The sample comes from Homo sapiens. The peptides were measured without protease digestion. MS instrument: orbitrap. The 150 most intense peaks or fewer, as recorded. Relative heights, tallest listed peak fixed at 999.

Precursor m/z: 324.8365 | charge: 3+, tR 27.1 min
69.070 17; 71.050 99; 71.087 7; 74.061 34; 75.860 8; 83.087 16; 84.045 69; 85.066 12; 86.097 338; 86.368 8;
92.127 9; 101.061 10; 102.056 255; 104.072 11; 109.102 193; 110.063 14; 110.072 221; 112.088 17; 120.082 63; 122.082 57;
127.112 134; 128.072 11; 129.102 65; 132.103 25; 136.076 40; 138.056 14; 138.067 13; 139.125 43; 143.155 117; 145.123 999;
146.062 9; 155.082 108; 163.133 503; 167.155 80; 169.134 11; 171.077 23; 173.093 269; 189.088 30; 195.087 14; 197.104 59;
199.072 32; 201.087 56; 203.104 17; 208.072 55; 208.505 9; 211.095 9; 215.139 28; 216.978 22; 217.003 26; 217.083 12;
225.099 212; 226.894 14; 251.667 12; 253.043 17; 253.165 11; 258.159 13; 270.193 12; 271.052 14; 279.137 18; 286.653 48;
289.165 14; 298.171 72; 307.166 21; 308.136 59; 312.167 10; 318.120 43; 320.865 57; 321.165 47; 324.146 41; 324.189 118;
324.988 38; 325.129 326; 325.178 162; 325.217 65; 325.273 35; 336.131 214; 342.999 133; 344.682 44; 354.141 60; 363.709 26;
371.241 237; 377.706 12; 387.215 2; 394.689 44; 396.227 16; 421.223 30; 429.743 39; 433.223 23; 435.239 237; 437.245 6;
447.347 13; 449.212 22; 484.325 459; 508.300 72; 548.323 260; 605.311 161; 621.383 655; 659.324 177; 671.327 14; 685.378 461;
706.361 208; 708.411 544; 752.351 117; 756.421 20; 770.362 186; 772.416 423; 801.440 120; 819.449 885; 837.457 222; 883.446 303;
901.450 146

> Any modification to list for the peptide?
Yes, record oxidation on M7.

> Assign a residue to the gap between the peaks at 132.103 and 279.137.
A gap of 147.034 fits methionine (M) with oxidation, residue mass 147.035.

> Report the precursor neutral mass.
(m/z − 1.00728) × 3 = 971.488 Da.

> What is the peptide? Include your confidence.
* AESHIRM(+15.99)I: 99%

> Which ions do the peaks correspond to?
84.045 → immonium E-H2O
86.097 → immonium L/I
102.056 → immonium E
110.072 → immonium H
112.088 → immonium R-NH3
132.103 → y(1)
173.093 → a(2)
201.087 → b(2)
215.139 → y(2)-CH4SO
279.137 → y(2)
336.131 → int. ESH-H2O
354.141 → int. ESH
371.241 → y(3)-CH4SO
377.706 → y(6)-H2O 2+
435.239 → y(3)
484.325 → y(4)-CH4SO
548.323 → y(4)
621.383 → y(5)-CH4SO
685.378 → y(5)
708.411 → y(6)-CH4SO
772.416 → y(6)
837.457 → y(7)-CH4SO
883.446 → y(7)-H2O
901.450 → y(7)

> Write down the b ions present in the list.
b2.

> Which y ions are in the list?
y1, y2, y3, y4, y5, y6 and y7.

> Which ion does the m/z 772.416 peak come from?
m/z 772.416 represents y(6), namely the last 6 residues (SHIRMI), charge 1+.

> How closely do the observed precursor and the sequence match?
We calculate m/z 324.8359, so the error is +1.9 ppm.